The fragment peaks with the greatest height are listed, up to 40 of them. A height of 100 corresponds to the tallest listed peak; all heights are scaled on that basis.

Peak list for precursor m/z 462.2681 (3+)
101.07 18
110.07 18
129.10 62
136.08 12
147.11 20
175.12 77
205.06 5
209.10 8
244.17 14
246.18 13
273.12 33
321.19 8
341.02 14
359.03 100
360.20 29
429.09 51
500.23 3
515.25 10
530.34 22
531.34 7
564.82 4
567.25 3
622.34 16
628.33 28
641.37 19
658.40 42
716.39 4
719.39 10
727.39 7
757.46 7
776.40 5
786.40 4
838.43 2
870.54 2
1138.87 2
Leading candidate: KQEELVQQVRK
Est. probability: 99%
Molecular formula: C59H105N19O19
Precursor mass error: -0.7 ppm
Explained intensity: 37%
Cleavages seen: 6 of 10
Measured neutral mass: 1383.782 Da
Ions assigned:
147.11	y1
530.34	y4
658.40	y5
757.46	y6
870.54	y7
564.82	y9^2
515.25	b4
628.33	b5
727.39	b6
129.10	y1-18
641.37	y5-17
321.19	y5-17^2
838.43	b7-17
101.07	immonium Q

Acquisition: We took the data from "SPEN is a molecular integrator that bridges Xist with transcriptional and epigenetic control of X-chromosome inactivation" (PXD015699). Sampled organism(s): Mus musculus. Experimental condition: material: nuclear extract; extract: GFP-trap immunoprecipitate. Enzyme: trypsin. Note that the data were acquired on Q Exactive HF-X with HCD fragmentation.